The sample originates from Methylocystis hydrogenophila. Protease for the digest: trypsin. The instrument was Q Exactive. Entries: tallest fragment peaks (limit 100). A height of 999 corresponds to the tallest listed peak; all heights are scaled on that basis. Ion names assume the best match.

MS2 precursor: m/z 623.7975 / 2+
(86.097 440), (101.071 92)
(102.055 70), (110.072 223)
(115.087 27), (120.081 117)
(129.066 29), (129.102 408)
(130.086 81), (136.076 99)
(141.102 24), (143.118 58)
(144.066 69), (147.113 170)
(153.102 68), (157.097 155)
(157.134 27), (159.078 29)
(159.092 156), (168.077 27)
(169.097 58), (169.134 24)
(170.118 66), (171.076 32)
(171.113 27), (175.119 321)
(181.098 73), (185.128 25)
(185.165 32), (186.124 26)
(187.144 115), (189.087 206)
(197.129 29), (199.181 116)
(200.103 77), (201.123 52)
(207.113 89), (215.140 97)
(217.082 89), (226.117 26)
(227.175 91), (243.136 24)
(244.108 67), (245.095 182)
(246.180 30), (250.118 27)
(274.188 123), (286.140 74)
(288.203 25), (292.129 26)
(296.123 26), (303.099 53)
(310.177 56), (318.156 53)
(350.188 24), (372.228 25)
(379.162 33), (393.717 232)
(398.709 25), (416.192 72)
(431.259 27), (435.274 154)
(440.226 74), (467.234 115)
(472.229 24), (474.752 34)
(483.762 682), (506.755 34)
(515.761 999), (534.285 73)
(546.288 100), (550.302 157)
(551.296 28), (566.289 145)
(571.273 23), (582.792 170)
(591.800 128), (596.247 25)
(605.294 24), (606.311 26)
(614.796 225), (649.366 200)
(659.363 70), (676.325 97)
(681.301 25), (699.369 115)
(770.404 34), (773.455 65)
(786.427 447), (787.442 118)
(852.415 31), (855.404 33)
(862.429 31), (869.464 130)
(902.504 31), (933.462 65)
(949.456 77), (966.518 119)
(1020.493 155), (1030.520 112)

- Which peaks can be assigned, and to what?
  86.097 → Imm-L/I
110.072 → Imm-H
120.081 → Imm-F
175.119 → y1
189.087 → a2
217.082 → b2
245.095 → internal-PM[Oxidation]
286.140 → a3
288.203 → y2
296.123 → b3-H2O
393.717 → y6 2+
435.274 → y3
467.234 → y7 2+
483.762 → y8-CH4SO 2+
506.755 → y8-H2O 2+
515.761 → y8 2+
534.285 → y9-CH4SO 2+
550.302 → y4
566.289 → y9 2+
591.800 → prec-CH4SO 2+
596.247 → internal-PM[Oxidation]HVD
614.796 → prec-H2O 2+
649.366 → y5
786.427 → y6
869.464 → y7-CH4SO
933.462 → y7
966.518 → y8-CH4SO
1030.520 → y8

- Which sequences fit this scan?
  DTPM[Oxidation]HVDFLR - very strong

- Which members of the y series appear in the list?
  y1, y2, y3, y4, y5, y6, y7, y8 and y9.

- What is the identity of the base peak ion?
  Assignment for m/z 515.761: y8 2+, i.e. the last 8 residues (PMHVDFLR), charge 2+.